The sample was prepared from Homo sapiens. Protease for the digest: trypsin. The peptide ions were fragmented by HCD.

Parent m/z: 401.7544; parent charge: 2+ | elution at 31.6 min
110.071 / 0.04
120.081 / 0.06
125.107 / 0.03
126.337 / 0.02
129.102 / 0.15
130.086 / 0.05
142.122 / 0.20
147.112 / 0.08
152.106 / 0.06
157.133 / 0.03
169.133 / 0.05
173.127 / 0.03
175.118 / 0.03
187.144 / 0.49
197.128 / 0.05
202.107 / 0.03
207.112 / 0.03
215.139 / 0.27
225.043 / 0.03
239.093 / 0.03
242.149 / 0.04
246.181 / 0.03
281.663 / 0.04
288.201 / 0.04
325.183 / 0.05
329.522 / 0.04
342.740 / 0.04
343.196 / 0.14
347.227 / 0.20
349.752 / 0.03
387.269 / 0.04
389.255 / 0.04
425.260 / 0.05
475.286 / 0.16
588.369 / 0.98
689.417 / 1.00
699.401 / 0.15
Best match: LTLQTVK
Conf.: 99%
Formula: C36H67N9O11; Monoisotopic mass: 801.4960 Da; Share of listed intensity explained: 77%; Protein: Translation initiation factor IF-3, mitochondrial (MTIF3, Q9H2K0); Protein's organism: Homo sapiens; Order not fixed by the main ion series: none
Matched peaks:
m/z 689.417: y6
m/z 588.369: y5
m/z 187.144: a2
m/z 215.139: b2
m/z 347.227: y3
m/z 475.286: y4
m/z 129.102: y1-H2O
m/z 343.196: int TLQ
m/z 147.112: y1
m/z 130.086: y1-NH3
m/z 325.183: int TLQ-H2O
m/z 197.128: b2-H2O
m/z 242.149: int LQ
m/z 246.181: y2